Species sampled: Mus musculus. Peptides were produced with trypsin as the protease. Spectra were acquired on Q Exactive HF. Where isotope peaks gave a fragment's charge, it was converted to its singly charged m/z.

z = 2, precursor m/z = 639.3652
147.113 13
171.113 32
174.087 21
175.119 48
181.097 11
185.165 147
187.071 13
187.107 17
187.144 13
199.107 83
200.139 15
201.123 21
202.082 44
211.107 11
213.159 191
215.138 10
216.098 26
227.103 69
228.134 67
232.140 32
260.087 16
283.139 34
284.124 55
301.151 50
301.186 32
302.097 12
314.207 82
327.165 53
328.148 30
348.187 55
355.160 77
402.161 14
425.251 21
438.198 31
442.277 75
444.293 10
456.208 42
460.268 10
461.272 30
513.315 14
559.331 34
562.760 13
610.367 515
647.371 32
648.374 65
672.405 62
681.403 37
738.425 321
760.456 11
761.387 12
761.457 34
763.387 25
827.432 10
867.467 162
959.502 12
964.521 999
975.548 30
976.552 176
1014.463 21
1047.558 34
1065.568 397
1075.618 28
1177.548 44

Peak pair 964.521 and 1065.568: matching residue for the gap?
They sit 101.047 apart, and that matches threonine (T) (residue mass 101.048).

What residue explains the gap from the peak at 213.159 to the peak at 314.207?
Observed difference: 101.048. Matching residue: threonine (T). Residue mass: 101.048.

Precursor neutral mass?
Applying (m/z − 1.00728) × 2 yields 1276.716 Da.

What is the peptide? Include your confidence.
LVTPEGAPAPGLR (0.99)

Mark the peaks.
[(964.521, "y10"), (610.367, "y6"), (1065.568, "y11"), (738.425, "y8"), (213.159, "b2"), (867.467, "y9"), (185.165, "a2"), (199.107, "internal-TP"), (314.207, "b3"), (355.160, "internal-PEGA"), (442.277, "y4"), (227.103, "internal-PE"), (284.124, "internal-PEG"), (175.119, "y1"), (681.403, "y7"), (1047.558, "y11-H2O"), (171.113, "internal-GL"), (328.148, "internal-TPE"), (201.123, "internal-VT"), (425.251, "y4-NH3"), (513.315, "y5"), (187.071, "internal-EG"), (181.097, "internal-TP-H2O")]

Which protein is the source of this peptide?
Mitogen-activated protein kinase kinase kinase kinase 1 (Map4k1, P70218), residues 737 to 749.

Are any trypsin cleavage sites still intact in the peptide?
Missed sites: 0.

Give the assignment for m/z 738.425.
That peak, m/z 738.425, is y8: the last 8 residues (GAPAPGLR), charge 1+.

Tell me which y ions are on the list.
y1, y4, y5, y6, y7, y8, y9, y10 and y11.